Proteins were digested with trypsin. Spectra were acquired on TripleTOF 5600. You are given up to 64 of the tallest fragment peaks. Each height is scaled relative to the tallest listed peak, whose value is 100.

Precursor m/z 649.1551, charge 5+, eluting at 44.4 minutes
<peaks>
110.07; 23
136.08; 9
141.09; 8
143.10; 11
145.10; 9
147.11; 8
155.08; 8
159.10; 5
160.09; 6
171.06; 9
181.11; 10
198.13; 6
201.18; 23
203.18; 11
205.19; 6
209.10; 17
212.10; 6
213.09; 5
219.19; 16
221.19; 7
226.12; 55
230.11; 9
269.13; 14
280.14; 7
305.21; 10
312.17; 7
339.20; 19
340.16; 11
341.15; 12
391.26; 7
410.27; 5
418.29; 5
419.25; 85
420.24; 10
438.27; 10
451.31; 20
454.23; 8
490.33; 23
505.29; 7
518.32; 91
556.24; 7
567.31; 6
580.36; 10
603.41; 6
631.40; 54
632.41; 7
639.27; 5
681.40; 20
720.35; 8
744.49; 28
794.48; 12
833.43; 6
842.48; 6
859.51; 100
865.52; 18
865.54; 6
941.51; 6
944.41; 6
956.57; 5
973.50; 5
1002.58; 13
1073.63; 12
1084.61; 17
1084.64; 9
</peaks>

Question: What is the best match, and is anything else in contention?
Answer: [iTRAQ8plex]-NVLLDPQLVPGGGASEM[Oxidation]AVAHALTEK[iTRAQ8plex]
Certainty: almost certain
Could also be: n/a

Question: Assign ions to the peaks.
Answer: 859.51: b5+; 518.32: b2+; 419.25: b1+; 226.12: internal PQ; 631.40: b3+; 744.49: b4+; 490.33: a2+; 110.07: imm(H); 451.31: y1+; 681.40: y3+; 865.52: y5+; 1002.58: y6+; 794.48: y4+; 1073.63: y7+; 438.27: internal PQLV; 305.21: whole tag; 580.36: y2+; 1084.64: b7+; 155.08: internal PG; 632.41: b3+ 13C; 391.26: a1+; 603.41: a3+; 842.48: b5-NH3+; 833.43: y22+++; 213.09: internal DP; 973.50: y17++; 956.57: b6+

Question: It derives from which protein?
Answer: T-complex protein 1 subunit gamma (Cct3, P80318), residues 400 to 425.